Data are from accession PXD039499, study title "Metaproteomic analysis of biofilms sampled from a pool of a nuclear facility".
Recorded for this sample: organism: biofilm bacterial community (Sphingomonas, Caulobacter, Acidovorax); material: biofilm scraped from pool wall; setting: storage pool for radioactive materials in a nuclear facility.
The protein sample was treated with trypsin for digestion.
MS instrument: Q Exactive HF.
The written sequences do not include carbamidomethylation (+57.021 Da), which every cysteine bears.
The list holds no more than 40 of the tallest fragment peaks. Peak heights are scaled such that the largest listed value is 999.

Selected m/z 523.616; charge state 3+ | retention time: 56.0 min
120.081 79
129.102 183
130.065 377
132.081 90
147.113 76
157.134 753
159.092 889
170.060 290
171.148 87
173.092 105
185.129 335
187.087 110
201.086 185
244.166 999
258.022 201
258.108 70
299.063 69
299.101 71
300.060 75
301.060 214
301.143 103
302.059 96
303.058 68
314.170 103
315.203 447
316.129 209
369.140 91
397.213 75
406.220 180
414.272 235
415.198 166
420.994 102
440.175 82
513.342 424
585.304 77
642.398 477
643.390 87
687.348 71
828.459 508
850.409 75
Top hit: ALEAEGGLWEVVAPK (confidence 99%)
Elemental formula: C72H113N17O22; Theoretical neutral mass: 1567.8246 Da; Intensity explained: 66%; Bond coverage: 8 of 14; Residues the ladder does not order: A1-L2, A4-L8, W9-E10
Peaks accounted for:
129.10 y1-H2O
147.11 y1
157.13 a2
159.09 imm. W
173.09 int. EA-CO
185.13 b2
201.09 int. EA
244.17 y2
258.11 int. AEG
314.17 b3
315.20 y3
316.13 int. WE
406.22 y7-NH3 2+
414.27 y4
415.20 int. WEV
513.34 y5
828.46 y7